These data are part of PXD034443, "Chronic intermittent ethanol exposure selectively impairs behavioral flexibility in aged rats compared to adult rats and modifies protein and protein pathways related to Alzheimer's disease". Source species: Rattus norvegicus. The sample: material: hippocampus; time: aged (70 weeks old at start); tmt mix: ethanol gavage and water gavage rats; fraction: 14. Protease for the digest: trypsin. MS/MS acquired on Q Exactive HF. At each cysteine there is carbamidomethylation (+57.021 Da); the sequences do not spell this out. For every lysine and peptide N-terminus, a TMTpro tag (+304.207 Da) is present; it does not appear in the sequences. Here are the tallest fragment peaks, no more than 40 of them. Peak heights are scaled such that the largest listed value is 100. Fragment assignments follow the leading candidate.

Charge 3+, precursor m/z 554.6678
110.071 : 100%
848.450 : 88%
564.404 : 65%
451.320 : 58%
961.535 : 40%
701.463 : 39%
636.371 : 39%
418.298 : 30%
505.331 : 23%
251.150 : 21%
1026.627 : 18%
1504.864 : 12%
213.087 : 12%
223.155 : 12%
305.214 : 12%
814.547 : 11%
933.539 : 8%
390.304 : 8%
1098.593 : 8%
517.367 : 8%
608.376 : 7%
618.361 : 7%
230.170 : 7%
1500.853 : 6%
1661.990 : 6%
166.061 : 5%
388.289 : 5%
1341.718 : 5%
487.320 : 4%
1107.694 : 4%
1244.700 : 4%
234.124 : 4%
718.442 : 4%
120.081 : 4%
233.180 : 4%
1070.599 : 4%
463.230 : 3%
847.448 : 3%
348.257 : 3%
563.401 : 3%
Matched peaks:
imm(H) 110.071
int. PD 213.087
int. LH-CO 223.155
int. LH 251.150
whole tag 305.214
a1 390.304
b1 418.298
y1 451.320
int. PDLH 463.230
b2-H2O 487.320
b2 505.331
y2 564.404
a3 608.376
b3-H2O 618.361
b3 636.371
y3 701.463
y4 814.547
b5 848.450
a6 933.539
b6 961.535
y6 1026.627
a7 1070.599
b7 1098.593
y8 1244.700
precursor 1661.990
Top candidate: ISMPDLHLK, high
PTMs: only the fixed ones
Monoisotopic mass: 1660.9831 Da
Backbone bonds with an ion: 7 of 8